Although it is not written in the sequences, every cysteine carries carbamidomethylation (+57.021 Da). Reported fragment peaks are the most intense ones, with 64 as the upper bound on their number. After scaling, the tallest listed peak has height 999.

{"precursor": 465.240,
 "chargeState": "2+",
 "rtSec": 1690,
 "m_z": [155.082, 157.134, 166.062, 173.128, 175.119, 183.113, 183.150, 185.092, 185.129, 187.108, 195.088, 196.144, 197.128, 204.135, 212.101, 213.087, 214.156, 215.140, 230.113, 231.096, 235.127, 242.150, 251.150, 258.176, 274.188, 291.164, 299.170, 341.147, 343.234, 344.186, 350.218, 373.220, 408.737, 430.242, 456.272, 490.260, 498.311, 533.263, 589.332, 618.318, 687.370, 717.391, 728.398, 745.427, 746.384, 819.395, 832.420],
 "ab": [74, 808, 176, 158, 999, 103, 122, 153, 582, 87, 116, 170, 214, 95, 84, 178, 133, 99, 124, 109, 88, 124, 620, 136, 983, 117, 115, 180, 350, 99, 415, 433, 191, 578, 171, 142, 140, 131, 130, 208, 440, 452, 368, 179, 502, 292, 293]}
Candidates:
- PDQVTDVR: 99%
Molecular formula: C38H64N12O15 | Bonds covered: 6 of 7 | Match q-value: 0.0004 | Neutral mass: 928.465 Da | Stretches of unproven order: T5-D6
Ion assignments: 175.119 y1 | 274.188 y2 | 490.260 y4 | 589.332 y5 | 717.391 y6 | 832.420 y7 | 213.087 b2 | 341.147 b3 | 185.092 a2

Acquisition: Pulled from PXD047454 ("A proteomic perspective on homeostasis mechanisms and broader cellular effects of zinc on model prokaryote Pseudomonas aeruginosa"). The sample under study is from Pseudomonas aeruginosa PAO1. The sample: material: cells; medium: M9 minimal medium; time: 16 h (mid-log phase). Digestion of the proteins employed trypsin. Acquired on Q Exactive.